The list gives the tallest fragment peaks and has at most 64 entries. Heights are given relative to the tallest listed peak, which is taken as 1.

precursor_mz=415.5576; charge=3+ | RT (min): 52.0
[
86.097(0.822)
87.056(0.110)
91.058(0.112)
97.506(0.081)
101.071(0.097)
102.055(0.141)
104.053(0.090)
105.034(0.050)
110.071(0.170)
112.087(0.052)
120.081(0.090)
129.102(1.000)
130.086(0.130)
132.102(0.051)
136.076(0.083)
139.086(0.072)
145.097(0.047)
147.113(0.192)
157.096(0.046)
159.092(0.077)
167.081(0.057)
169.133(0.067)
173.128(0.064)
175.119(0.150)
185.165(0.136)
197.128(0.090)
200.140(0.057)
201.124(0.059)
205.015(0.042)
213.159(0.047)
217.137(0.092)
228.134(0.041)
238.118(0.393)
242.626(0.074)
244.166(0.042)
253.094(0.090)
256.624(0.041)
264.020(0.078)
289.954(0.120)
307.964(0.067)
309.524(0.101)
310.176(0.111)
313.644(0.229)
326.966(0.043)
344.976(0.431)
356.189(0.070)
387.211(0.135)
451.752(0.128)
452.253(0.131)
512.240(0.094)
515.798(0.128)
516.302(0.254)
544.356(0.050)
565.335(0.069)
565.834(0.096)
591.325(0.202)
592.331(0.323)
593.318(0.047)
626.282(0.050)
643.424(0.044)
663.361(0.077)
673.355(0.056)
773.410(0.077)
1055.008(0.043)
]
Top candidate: SRMHNIPVYK
ID confidence: 90%
Modifications: none
Formula: C55H89N17O14S
Calculated mass: 1243.6496 Da
Mass error: +1.1 ppm
Share of listed intensity explained: 38%
Bonds covered: 4 of 9
Observed mass: 1243.651 Da
Residues whose order the peaks leave open: S1-H4, I6-V8
Explained peaks:
129.102	y1-H2O+
86.097	imm(L/I)
313.644	b5++
147.113	y1+
110.071	imm(H)
130.086	y1-NH3+
310.176	y2+
87.056	imm(N)
512.240	b4+
104.053	imm(M)
136.076	imm(Y)
112.087	imm(R-NH3)
626.282	b5+
256.624	b4++

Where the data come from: The study covers Homo sapiens and Mus musculus. Proteins were subjected to digestion with trypsin. Measurements were performed with Q Exactive as the instrument.